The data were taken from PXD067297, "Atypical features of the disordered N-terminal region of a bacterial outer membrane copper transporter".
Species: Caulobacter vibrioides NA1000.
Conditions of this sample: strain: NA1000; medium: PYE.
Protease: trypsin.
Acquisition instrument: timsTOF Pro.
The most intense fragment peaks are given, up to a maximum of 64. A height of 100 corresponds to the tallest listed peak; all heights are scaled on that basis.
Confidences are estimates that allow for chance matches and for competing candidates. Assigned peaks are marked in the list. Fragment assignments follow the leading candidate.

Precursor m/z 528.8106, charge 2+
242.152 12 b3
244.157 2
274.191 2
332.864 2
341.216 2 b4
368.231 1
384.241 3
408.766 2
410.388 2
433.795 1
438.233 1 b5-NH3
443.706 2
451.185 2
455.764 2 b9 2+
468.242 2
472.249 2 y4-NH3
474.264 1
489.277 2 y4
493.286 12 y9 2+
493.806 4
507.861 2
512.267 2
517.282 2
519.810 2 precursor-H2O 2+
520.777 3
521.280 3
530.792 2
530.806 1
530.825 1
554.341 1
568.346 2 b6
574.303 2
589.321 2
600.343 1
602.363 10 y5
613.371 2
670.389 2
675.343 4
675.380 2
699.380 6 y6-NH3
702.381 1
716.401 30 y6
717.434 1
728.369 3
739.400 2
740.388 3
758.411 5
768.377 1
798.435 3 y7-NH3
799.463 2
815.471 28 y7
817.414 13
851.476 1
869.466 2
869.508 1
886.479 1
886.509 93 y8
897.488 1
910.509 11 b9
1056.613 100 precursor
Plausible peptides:
- AVAVNIRGEK | confident
Chemical formula: C45H81N15O14
Mass error: -2.0 ppm
Explained intensity: 77%
Cleavages seen: 7 of 9
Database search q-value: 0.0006